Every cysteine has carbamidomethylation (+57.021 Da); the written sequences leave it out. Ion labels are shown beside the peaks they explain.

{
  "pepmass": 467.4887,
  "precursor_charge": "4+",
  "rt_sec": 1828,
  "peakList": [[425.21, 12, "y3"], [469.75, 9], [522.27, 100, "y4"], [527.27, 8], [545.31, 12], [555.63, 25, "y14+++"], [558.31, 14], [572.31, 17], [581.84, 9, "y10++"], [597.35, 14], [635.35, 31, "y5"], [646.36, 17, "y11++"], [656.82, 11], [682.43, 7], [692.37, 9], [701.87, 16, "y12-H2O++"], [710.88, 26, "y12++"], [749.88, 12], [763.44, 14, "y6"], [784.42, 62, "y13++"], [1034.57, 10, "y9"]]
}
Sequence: SDPFEEKDGVKLPSYR
Estimated probability: 99%
PTMs: none
Formula: C83H127N21O28
Mass error: +5.2 ppm
Cleavages seen: 10 of 15
Neutral mass: 1865.926 Da

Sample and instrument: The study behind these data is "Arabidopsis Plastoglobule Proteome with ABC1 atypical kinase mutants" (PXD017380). Taxonomy: Arabidopsis thaliana. The sample: strain: Col-0; time: 2.5 weeks growth; medium: soil, 16 hour photoperiod. The protease used was trypsin. The instrument in this experiment was Q Exactive.